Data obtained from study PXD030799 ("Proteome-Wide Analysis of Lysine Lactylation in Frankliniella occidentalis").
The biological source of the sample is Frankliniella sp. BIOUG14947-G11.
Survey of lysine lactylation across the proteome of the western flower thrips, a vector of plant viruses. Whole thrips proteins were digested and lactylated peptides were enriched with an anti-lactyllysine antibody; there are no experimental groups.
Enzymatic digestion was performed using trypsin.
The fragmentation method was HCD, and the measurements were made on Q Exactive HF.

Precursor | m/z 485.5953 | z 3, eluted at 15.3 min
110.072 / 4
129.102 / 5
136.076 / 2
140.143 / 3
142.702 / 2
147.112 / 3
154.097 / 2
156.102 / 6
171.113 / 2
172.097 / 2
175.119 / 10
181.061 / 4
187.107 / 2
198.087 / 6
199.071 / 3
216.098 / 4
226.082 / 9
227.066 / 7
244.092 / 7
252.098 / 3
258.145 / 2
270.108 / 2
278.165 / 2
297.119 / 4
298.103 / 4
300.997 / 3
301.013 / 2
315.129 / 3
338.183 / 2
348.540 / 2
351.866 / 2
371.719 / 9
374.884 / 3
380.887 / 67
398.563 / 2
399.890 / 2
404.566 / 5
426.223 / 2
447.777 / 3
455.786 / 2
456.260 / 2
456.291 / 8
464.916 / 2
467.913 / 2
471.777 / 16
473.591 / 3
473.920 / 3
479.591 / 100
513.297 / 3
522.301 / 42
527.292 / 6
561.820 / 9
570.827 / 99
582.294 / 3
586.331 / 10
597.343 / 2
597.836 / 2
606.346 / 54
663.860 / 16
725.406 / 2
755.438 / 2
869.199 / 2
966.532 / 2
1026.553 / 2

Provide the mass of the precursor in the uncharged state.
That works out to 1453.764 Da: (m/z − 1.00728) × 3.

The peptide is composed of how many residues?
It has 12 residues.

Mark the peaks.
m/z 479.591: prec-H2O+++
m/z 570.827: y9++
m/z 380.887: y9+++
m/z 606.346: y10++
m/z 522.301: y8++
m/z 471.777: y7++
m/z 663.860: y11++
m/z 175.119: y1+
m/z 586.331: y5+
m/z 561.820: y9-H2O++
m/z 226.082: b2-H2O+
m/z 371.719: y6++
m/z 227.066: b2-NH3+
m/z 244.092: b2+
m/z 404.566: y10+++
m/z 216.098: a2+
m/z 297.119: b3-H2O+
m/z 298.103: b3-NH3+
m/z 315.129: b3+
m/z 513.297: y8-H2O++
m/z 582.294: b10-H2O++
m/z 597.343: y10-H2O++
m/z 725.406: y6-NH3+
m/z 597.836: y10-NH3++
m/z 426.223: b7-H2O++

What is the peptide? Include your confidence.
QDAPTK[Lactyl]RPNTVR
Confidence: 90%